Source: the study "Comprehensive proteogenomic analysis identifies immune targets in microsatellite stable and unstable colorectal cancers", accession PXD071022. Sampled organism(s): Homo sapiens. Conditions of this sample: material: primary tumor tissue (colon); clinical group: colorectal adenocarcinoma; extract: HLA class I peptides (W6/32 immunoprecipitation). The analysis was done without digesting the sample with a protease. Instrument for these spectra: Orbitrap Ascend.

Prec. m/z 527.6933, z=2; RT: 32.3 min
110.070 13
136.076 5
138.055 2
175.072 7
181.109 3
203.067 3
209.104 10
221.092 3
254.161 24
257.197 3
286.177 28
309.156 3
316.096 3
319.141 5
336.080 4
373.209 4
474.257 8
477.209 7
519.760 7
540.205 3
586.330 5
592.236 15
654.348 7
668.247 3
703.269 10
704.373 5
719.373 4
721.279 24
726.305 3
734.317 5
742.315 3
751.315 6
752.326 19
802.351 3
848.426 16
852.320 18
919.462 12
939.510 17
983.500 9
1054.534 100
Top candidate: DSMEDTGHY
Probability: 99%
Other possibilities: -
Precursor mass error: +1.0 ppm; Explained intensity: 26%; Cleavages seen: 5 of 8; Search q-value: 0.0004; Organism: Homo sapiens; Observed mass: 1053.372 Da
Marked peaks: 110.070: imm(H) | 136.076: imm(Y) | 175.072: a2 | 203.067: b2 | 316.096: b3-H2O | 319.141: y2 | 477.209: y4 | 592.236: y5 | 703.269: y6-H2O | 721.279: y6 | 852.320: y7